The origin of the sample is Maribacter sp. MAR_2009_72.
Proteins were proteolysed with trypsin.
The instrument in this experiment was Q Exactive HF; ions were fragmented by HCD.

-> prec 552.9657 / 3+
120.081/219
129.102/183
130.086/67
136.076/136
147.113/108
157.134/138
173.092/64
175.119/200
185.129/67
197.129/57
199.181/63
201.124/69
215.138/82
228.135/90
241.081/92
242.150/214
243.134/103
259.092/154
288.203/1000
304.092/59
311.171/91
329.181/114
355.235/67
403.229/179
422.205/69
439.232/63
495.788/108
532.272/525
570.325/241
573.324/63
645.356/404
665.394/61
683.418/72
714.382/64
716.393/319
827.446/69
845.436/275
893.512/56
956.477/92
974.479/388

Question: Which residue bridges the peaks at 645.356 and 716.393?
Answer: The peaks are 71.037 apart, matching alanine (A) with residue mass 71.037.

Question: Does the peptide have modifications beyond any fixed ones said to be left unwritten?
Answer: No reportable modification.

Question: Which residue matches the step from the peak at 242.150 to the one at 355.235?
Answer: Subtraction gives 113.085, which matches the residue mass of leucine or isoleucine (L/I) (113.084).

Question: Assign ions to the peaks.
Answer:
ion	m/z
y1	175.119
y2	288.203
y3	403.229
y4	532.272
y5	645.356
y6	716.393
y7	845.436
y8	974.479
b2	242.150
b3	355.235
b5	570.325
y8-18	956.477
b6-18	665.394
internal-AI-28	157.134
internal-AI	185.129
internal-TI-18	197.129
internal-TI	215.138
internal-LN	228.135
internal-EE-18	241.081
internal-IE	243.134
internal-EE	259.092
internal-LNT-18	311.171
internal-LNT	329.181

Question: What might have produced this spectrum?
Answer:
1. IQLNTIEEAIEDIR: firm, 99%